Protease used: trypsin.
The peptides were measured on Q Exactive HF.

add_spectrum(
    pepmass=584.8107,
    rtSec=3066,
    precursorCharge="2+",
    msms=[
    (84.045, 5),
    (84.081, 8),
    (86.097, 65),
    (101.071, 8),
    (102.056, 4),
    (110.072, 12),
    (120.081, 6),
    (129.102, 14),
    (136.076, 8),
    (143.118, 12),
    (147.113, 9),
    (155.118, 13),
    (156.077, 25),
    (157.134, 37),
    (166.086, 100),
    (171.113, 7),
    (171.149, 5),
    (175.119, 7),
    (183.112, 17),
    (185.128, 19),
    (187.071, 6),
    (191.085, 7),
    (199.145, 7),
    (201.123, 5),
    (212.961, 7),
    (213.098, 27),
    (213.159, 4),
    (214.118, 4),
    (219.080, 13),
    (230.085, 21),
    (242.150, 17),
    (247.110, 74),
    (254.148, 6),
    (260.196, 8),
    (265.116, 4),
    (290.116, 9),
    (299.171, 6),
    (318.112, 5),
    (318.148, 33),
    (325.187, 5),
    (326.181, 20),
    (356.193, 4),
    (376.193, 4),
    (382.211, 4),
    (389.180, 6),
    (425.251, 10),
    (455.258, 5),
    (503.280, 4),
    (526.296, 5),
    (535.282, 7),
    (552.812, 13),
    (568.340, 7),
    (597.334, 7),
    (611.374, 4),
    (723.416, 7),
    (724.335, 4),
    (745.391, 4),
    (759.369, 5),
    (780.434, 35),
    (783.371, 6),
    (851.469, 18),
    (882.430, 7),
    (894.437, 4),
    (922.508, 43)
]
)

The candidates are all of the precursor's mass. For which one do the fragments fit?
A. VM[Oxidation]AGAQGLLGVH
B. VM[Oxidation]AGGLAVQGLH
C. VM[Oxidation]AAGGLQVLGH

C = VM[Oxidation]AAGGLQVLGH. Looking at matched b and y ions, we get 8 for A, 7 for B and 12 for C.

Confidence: very high, 99%
Fragment matches: 84.045 (imm Q-NH3), 86.097 (imm L/I), 101.071 (imm Q), 110.072 (imm H), 143.118 (internal GL-CO), 156.077 (y1), 171.113 (internal GL), 183.112 (b2-CH4SO), 191.085 (internal M[Oxidation]A-CO), 213.098 (y2), 213.159 (internal VL), 219.080 (internal M[Oxidation]A), 242.150 (internal LQ), 247.110 (b2), 254.148 (b3-CH4SO), 290.116 (internal M[Oxidation]AA), 299.171 (internal GLQ), 318.148 (b3), 325.187 (y6-NH3^2), 326.181 (y3), 356.193 (internal GGLQ), 382.211 (y8-NH3^2), 389.180 (b4), 425.251 (y4), 503.280 (y11-CH4SO^2), 535.282 (y11^2), 552.812 (prec-CH4SO^2), 723.416 (y7), 780.434 (y8), 851.469 (y9), 922.508 (y10)